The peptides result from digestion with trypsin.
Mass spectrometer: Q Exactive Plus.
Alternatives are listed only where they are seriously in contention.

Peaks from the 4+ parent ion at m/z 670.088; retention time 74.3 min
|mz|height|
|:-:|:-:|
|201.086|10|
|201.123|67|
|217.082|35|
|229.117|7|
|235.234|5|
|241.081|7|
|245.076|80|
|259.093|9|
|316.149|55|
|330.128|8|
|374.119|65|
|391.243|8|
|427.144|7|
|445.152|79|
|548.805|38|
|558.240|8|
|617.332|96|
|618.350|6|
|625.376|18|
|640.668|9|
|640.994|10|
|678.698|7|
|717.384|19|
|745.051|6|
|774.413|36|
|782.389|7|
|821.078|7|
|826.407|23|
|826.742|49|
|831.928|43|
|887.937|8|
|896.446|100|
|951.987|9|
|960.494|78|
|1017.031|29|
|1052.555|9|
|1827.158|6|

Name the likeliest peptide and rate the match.
SLDEEAIKEDNSIHWERPQKPR
Posterior probability: 99%
Other candidates: none

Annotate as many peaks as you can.
mz,ion
201.086,internal EA
201.123,b_2
217.082,internal DE-CO
229.117,internal LD
241.081,internal EE-H2O
245.076,internal DE
259.093,internal EE
316.149,b_3
330.128,internal EEA
374.119,internal DEE
391.243,y_6^2
445.152,internal DEEA
548.805,y_8^2
617.332,y_9^2
625.376,y_5
640.668,y_15^3
717.384,y_11^2
745.051,y_18^3
774.413,y_12^2
826.407,y_20^3
826.742,y_20^3 13C
831.928,y_13^2
887.937,y_14-NH3^2
896.446,y_14^2
951.987,y_15-NH3^2
960.494,y_15^2
1017.031,y_16^2
1052.555,y_17^2

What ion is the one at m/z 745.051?
The m/z 745.051 peak is y_18^3, meaning the last 18 residues (EAIKEDNSIHWERPQKPR), charge 3+.

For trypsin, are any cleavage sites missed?
1, after K8.

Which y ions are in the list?
y5, y6, y8, y9, y11, y12, y13, y14, y15, y16, y17, y18 and y20.